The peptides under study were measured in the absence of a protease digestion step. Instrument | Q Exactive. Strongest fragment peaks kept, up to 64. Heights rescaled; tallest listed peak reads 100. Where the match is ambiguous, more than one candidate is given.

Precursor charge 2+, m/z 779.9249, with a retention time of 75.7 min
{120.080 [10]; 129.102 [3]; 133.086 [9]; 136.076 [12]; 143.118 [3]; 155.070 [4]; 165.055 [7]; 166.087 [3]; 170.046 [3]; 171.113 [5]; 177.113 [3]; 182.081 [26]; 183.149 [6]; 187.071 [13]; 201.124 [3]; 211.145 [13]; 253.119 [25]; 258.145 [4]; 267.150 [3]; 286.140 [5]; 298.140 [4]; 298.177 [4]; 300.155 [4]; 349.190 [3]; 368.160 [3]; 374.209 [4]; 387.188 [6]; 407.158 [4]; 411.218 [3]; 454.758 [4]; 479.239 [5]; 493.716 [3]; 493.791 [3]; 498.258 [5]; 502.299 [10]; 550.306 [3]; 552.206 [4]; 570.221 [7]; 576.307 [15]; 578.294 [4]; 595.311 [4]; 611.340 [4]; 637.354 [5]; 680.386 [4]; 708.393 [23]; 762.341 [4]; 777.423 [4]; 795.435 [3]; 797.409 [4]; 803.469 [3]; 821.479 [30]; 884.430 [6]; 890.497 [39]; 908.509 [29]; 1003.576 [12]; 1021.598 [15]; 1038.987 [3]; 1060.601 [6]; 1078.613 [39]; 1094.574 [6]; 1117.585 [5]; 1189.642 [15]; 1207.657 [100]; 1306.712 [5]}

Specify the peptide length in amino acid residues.
Residues: 15.

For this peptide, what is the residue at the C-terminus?
Tyrosine [Y].

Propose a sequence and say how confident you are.
LPISPEALSLGEVAY
Estimated probability: 0.95

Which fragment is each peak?
182.081 -> y1+; 253.119 -> y2+; 211.145 -> b2+; 637.354 -> b6+; 708.393 -> b7+; 821.479 -> b8+; 908.509 -> b9+; 1021.598 -> b10+; 1078.613 -> b11+; 1207.657 -> b12+; 1306.712 -> b13+; 803.469 -> b8-H2O+; 890.497 -> b9-H2O+; 1003.576 -> b10-H2O+; 1060.601 -> b11-H2O+; 1189.642 -> b12-H2O+; 183.149 -> a2+; 143.118 -> int(LG-CO); 171.113 -> int(LG); 187.071 -> int(GE); 201.124 -> int(IS); 258.145 -> int(SLG); 286.140 -> int(GEV); 298.140 -> int(PEA); 298.177 -> int(PIS); 300.155 -> int(LGE); 387.188 -> int(SLGE); 498.258 -> int(PEALS); 595.311 -> int(PISPEA); 611.340 -> int(PEALSL); 136.076 -> imm(Y)

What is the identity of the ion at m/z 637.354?
m/z 637.354 corresponds to b6+, i.e. the first 6 residues (LPISPE), charge 1+.